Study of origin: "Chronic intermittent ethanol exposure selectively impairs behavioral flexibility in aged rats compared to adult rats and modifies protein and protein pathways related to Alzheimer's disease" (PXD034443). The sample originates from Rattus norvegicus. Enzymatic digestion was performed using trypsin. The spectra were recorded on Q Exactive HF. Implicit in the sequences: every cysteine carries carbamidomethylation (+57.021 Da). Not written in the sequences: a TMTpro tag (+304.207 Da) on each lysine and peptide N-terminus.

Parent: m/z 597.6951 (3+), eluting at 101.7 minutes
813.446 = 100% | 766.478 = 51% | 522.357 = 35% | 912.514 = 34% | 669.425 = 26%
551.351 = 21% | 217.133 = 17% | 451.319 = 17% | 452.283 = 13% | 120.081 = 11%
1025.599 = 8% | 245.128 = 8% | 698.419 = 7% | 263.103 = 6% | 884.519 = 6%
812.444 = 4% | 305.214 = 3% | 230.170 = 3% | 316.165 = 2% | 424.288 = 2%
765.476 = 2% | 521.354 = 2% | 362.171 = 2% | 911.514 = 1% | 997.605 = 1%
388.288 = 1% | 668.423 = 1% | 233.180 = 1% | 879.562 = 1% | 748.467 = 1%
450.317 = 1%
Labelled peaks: y1 at 451.319 | y2 at 522.357 | y3 at 669.425 | y4 at 766.478 | y5 at 879.562 | b1 at 452.283 | b2 at 551.351 | b3 at 698.419 | b4 at 813.446 | b5 at 912.514 | b6 at 1025.599 | y4-H2O at 748.467 | a1 at 424.288 | a5 at 884.519 | a6 at 997.605 | PF-CO internal at 217.133 | PF internal at 245.128 | FD internal at 263.103 | PFA internal at 316.165 | VFD internal at 362.171 | immonium F at 120.081 | cleaved tag at 305.214
Proposed peptide: FVFDVLPFAK
Certainty: 0.99
Chemical formula: C77[13C]14H137N13[15N]4O19 | Mass error: +0.4 ppm | Bond coverage: 9 of 9 | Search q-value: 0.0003 | Measured neutral mass: 1790.063 Da